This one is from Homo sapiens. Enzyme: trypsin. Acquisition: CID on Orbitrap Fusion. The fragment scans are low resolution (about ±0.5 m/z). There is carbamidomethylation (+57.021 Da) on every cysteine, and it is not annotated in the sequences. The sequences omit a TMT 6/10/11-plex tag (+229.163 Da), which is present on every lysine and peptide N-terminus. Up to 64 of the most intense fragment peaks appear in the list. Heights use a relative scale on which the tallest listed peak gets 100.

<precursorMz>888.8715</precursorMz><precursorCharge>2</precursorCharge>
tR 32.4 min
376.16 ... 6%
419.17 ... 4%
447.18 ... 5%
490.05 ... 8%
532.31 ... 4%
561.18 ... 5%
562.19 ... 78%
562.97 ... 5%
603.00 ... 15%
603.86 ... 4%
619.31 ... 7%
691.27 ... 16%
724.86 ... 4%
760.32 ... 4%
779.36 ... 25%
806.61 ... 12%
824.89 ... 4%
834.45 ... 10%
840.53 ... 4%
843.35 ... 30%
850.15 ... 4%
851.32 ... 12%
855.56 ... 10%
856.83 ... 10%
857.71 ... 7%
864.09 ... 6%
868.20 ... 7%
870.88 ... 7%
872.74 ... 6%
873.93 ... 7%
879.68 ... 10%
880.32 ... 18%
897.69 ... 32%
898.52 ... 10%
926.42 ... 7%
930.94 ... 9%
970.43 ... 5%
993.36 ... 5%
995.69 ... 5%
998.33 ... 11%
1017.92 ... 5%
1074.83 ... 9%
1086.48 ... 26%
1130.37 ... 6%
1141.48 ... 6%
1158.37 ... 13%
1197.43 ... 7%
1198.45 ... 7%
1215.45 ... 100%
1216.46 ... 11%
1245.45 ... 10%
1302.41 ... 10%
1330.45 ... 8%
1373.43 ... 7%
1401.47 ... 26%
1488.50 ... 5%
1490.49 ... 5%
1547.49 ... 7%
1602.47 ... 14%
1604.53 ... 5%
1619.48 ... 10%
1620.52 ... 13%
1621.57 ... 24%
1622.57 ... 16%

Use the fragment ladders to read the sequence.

Neutral precursor mass: 1775.728 Da, from m/z 888.8715 at charge 2+.

For the y series, read from the C-terminus and start from water plus a proton (19.018):
y ion 376.16: +357.14 = possibly K(+229.16)
y ion 532.31: +156.15 = a mass that would fit R, or G + V
y ion 619.31: +87.00 = S
y ion 779.36: +160.05 = C(+57.02)
y ion 926.42: +147.06 = F
y ion 1086.48: +160.06 = C(+57.02)
y ion 1215.45: +128.97 = E
y ion 1330.45: +115.00 = D
y ion 1490.49: +160.04 = C(+57.02)
From the final y ion to the full peptide (MH+): 286.25 = G with the terminal +229.16

b series (read from the N-terminus; start 1.007, a proton):
b2 447.18: +446.17 = a mass that would fit C(+57.02) + G, after taking off the terminal +229.16
b3 562.19: +115.01 = D
b4 691.27: +129.08 = E
b5 851.32: +160.05 = C(+57.02)
b6 998.33: +147.01 = F
b7 1158.37: +160.04 = C(+57.02)
b8 1245.45: +87.08 = S
b9 1302.41: +56.96 = G
b10 1401.47: +99.06 = V
b11 1488.50: +87.03 = S
b12 1602.47: +113.97 = N
Interval from the last b ion to the full peptide (MH+ less H2O): 156.26 = R

The peptide matched here is GCDECFCSGVSNR; its mass is calculated as 1775.723 Da.

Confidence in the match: almost certain
Assignments: 1215.45 y10 | 562.19 b3 | 1401.47 b10 | 1086.48 y9 | 779.36 y7 | 691.27 b4 | 1602.47 b12 | 1158.37 b7 | 851.32 b5 | 998.33 b6 | 1216.46 y10+i | 1302.41 b9 | 879.68 parent-H2O^2 | 1245.45 b8 | 1330.45 y11 | 1197.43 y10-H2O | 926.42 y8 | 1373.43 a10 | 619.31 y6 | 1130.37 a7 | 376.16 y3 | 1490.49 y12 | 970.43 a6 | 447.18 b2 | 1488.50 b11 | 532.31 y5 | 419.17 a2